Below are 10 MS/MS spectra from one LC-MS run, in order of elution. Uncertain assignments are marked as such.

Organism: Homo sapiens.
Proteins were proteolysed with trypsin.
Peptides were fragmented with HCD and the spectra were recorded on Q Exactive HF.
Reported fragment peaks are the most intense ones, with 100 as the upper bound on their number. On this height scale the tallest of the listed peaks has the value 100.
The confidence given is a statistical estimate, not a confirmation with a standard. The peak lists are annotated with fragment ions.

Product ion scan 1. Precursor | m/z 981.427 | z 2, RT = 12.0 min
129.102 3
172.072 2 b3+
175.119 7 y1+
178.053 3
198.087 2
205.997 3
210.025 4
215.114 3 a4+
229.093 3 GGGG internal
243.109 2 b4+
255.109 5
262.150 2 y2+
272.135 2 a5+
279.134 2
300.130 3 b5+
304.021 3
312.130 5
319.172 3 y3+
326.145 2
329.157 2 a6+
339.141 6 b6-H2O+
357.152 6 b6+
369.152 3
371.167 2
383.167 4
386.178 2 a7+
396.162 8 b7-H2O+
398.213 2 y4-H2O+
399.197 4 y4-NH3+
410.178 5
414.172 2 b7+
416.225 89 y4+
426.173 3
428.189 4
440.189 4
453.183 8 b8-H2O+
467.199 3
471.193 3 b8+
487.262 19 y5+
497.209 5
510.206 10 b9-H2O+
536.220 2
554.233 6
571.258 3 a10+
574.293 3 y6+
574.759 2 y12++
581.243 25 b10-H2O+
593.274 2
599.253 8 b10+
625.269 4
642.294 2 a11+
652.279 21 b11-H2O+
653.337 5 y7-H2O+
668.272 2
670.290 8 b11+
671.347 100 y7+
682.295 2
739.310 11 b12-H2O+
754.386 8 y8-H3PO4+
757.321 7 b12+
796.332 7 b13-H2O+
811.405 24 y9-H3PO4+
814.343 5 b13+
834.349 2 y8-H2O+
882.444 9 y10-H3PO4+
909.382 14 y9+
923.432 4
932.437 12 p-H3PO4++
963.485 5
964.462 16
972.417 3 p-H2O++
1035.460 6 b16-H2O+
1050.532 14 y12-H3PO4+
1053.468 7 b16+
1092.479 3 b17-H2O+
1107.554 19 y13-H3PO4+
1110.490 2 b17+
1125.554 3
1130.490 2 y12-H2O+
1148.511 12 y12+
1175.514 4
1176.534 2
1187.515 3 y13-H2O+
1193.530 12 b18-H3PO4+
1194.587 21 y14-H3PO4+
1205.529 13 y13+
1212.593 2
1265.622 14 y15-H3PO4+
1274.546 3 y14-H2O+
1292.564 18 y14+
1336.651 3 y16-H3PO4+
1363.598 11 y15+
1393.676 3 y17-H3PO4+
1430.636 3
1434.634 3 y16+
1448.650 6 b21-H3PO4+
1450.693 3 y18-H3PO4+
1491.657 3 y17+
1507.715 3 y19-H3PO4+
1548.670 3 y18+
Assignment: GGGAGGGGGAASGPAAGT[+79.9663]PSAPGSR
Conf.: 99%
Modified residues: phosphorylation on T18
Molecular formula: C74H121N28O33P
Calculated mass: 1960.8388 Da
Source protein: Y-box-binding protein 2 (YBX2, Q9Y2T7)
Species: Homo sapiens

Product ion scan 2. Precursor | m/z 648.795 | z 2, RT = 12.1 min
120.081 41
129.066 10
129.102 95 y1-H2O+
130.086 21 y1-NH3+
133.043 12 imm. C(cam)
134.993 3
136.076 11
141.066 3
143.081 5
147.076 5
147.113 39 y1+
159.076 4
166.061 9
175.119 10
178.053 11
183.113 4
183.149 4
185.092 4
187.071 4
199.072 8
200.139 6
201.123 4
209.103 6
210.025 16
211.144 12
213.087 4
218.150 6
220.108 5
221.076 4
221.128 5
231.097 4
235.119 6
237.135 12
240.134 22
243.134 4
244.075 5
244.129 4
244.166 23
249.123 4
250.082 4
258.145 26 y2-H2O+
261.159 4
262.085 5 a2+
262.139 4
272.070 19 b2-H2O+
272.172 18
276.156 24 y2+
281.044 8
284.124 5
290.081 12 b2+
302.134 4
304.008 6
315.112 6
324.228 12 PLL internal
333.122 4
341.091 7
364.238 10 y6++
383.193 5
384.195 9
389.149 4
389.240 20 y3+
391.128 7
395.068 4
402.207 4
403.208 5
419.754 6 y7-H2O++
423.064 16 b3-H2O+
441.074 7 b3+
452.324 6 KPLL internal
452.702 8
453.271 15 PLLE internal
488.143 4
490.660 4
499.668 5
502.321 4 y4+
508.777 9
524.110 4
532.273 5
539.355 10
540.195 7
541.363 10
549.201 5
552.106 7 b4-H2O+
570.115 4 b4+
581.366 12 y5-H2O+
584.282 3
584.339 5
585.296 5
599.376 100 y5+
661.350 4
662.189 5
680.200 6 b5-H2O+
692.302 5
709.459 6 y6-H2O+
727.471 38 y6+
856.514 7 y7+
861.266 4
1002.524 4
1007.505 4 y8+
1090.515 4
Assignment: EC[+57.0215]C[+47.9847]EKPLLEK
Conf.: 90%
Modified residues: carbamidomethylation on C2 and trioxidation on C3
Molecular formula: C52H89N13O21S2
Calculated mass: 1295.5737 Da
Source protein: Albumin (ALB, P02768)
Species: Homo sapiens

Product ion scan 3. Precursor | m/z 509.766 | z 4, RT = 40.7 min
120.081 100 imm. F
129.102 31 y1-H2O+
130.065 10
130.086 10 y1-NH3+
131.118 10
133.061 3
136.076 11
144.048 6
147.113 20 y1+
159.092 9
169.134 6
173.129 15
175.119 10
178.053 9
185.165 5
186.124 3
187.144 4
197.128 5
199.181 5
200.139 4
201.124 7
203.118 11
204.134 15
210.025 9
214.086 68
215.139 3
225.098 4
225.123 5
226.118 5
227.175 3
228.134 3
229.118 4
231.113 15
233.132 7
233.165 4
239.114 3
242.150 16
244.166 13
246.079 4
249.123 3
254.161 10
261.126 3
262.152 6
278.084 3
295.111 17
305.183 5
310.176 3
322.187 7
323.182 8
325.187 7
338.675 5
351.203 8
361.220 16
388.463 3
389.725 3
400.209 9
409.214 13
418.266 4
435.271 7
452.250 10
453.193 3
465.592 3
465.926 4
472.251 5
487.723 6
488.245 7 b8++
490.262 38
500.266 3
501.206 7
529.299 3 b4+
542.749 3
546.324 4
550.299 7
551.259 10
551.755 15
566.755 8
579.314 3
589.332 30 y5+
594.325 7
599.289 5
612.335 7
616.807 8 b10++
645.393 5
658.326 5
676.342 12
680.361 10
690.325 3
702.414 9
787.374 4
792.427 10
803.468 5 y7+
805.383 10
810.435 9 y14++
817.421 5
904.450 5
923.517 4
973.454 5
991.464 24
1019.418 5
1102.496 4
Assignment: MRQLNGFQQEITLNTNK with an M+1 precursor
Conf.: 25%

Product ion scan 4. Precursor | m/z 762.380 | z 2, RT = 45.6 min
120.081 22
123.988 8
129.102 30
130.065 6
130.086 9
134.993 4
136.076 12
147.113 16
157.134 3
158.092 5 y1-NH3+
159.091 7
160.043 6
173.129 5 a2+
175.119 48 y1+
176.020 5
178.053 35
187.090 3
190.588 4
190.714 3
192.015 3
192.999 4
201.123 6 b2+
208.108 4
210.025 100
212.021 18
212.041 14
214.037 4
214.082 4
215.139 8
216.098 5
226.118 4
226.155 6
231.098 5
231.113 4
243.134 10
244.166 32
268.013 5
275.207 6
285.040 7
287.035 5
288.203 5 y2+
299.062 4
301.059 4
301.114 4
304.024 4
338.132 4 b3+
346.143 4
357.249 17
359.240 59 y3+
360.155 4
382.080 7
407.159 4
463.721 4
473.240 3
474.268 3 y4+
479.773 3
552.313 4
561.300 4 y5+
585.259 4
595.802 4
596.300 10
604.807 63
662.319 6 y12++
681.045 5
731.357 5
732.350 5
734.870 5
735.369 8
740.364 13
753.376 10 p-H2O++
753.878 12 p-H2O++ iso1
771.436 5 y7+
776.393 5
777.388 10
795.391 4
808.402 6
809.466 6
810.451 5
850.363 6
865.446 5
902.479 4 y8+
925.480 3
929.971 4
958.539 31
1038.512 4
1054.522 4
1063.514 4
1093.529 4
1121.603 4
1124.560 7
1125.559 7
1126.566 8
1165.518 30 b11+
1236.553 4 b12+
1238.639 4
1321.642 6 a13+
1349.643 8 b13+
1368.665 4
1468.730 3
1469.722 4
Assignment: VTDQGVMPLSDALR with a sodium ion in place of a proton (+21.982 Da) (unlocalised)
Conf.: 90%
Source protein: NACHT, LRR and PYD domains-containing protein 5 (NLRP5, P59047)
Species: Homo sapiens

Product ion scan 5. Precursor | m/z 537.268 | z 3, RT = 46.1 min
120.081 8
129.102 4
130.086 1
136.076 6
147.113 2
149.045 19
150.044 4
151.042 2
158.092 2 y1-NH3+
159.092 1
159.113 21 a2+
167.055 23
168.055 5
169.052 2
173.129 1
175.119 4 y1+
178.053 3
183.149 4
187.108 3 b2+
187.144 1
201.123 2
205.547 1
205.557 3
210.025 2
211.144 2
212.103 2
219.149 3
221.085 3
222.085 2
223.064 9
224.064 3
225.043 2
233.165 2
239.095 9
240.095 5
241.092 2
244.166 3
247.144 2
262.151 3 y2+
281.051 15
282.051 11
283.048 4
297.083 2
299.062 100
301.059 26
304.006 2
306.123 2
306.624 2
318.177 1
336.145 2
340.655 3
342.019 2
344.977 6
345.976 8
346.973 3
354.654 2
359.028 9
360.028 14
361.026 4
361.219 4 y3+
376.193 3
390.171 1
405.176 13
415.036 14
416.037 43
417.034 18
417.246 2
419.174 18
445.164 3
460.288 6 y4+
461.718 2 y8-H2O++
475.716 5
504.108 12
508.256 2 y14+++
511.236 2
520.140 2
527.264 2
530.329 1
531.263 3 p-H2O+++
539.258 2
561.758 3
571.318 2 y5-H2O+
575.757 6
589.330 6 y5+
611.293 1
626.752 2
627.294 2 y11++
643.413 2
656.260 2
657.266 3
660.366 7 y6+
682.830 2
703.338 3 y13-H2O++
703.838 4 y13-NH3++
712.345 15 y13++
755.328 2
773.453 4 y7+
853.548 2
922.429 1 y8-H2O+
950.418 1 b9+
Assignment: SVGLANQELAEVVSR with a calcium ion in place of two protons (+37.947 Da); the site is not settled
Conf.: 40%

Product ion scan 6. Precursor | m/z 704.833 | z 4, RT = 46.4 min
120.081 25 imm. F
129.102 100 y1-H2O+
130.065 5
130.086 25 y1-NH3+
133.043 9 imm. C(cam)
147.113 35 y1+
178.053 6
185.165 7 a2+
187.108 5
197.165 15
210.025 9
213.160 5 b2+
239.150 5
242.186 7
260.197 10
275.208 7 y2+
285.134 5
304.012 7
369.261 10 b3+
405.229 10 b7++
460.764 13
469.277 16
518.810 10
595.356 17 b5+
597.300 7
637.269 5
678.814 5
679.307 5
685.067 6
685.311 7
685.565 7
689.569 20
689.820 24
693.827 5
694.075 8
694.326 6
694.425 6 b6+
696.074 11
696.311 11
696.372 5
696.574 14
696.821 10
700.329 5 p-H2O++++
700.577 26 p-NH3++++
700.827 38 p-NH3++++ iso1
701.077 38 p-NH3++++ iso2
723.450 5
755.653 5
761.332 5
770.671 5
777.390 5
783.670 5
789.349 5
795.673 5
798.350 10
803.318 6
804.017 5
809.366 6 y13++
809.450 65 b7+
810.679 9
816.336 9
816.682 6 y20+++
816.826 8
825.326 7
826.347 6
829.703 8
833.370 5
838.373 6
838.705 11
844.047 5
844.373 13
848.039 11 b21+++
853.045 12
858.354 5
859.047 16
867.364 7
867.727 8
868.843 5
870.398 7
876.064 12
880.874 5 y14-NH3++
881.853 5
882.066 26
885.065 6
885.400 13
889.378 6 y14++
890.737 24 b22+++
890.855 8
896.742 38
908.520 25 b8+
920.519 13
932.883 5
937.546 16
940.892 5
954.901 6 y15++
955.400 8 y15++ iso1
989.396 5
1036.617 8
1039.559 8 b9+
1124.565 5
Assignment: LVRPEVDVMC[+57.0215]TAFHDNEETFLKK, carrying a calcium ion in place of two protons (+37.947 Da) at an undetermined site
Conf.: 90%
Source protein: Albumin (ALB, P02768)
Species: Homo sapiens

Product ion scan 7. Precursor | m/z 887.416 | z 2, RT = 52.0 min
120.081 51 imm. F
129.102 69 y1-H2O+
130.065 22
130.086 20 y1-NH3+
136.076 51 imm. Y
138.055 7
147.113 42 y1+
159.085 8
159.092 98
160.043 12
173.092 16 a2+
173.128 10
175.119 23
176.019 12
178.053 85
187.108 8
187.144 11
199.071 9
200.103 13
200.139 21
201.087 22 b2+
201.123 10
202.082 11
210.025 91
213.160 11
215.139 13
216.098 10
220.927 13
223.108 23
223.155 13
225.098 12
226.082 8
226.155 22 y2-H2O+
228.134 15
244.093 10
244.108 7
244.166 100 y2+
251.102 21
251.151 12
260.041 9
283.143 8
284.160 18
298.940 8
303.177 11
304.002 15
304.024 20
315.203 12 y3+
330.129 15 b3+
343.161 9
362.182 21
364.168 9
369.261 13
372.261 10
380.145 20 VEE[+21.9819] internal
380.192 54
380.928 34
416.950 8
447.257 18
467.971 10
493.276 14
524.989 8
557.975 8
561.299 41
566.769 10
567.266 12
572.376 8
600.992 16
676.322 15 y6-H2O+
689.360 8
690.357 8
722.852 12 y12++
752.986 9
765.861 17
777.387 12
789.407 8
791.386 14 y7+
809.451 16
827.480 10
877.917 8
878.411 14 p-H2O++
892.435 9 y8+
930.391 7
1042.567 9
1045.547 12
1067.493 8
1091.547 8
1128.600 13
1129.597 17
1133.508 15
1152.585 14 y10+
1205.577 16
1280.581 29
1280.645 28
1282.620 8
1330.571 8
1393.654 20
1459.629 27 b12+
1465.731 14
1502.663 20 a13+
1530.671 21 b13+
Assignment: AEEYEFLTPVEEAPK + a sodium ion in place of a proton (+21.982 Da) (site open)
Conf.: 90%
Source protein: Rho GDP-dissociation inhibitor 1 (ARHGDIA, P52565)
Species: Homo sapiens

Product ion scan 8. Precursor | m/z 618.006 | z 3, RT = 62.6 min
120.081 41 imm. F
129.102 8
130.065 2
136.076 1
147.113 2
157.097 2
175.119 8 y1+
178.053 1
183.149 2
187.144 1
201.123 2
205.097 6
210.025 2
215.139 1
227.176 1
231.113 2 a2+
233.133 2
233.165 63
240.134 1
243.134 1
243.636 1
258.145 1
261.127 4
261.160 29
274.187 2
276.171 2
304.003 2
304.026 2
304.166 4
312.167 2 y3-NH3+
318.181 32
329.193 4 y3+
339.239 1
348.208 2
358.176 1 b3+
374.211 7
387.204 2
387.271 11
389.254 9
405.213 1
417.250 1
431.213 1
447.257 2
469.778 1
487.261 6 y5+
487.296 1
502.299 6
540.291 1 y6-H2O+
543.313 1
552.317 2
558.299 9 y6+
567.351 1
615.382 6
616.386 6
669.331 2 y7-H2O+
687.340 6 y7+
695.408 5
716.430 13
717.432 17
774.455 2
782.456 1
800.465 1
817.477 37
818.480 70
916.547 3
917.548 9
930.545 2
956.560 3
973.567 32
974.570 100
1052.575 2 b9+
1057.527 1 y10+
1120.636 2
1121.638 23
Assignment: Q[-17.0265]FVPIKVEQIEAGTPGR
Conf.: 35%

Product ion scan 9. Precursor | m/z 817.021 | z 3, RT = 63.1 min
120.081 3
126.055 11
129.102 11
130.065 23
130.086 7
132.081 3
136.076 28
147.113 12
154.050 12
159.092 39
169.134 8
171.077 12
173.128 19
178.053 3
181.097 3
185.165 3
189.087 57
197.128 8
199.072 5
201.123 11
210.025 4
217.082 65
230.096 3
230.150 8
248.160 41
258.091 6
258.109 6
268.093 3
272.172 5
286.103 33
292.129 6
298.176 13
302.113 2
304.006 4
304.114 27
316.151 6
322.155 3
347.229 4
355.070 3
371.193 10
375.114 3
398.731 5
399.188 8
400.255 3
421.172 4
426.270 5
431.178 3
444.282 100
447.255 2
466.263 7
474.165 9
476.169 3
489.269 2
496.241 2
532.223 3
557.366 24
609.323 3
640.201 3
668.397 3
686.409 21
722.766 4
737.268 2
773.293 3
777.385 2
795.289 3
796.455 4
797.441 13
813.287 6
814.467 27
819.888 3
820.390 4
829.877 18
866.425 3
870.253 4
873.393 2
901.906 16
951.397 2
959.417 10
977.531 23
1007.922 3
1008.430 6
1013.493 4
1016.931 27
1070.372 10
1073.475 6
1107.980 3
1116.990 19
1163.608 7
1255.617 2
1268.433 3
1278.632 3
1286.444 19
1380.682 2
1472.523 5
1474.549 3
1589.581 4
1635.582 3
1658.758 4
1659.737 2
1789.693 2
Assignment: unassigned

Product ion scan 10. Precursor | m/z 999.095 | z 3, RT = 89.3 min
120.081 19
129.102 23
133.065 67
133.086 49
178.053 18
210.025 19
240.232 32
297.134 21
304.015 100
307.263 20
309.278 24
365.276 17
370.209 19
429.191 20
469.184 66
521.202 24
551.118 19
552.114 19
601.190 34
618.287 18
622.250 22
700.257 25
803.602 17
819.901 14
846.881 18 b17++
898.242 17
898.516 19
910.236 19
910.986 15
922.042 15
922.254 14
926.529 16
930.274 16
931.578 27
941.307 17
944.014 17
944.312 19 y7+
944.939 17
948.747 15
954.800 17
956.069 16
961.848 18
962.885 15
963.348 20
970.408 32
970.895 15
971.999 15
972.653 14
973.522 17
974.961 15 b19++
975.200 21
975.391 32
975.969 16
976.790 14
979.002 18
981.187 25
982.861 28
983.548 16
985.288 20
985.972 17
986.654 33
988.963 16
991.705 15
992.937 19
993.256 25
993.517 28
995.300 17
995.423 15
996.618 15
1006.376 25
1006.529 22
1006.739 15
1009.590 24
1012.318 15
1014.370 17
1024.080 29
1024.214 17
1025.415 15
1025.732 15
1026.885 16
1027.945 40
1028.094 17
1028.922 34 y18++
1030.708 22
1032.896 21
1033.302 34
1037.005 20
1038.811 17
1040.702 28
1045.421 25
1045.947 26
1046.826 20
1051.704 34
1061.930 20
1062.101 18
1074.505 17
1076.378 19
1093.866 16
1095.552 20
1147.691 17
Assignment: QPEPSAPTEGEEASGPKQKTC[+57.0215]QC[+57.0215]C[+57.0215]AVM[+15.9949] with an M+2 precursor
Conf.: 20%
Other contenders: Q[+0.9840]PEPSAPTEGEEASGPKQKTC[+57.0215]QC[+57.0215]C[+57.0215]AVM[+15.9949] with an M+1 precursor, 15%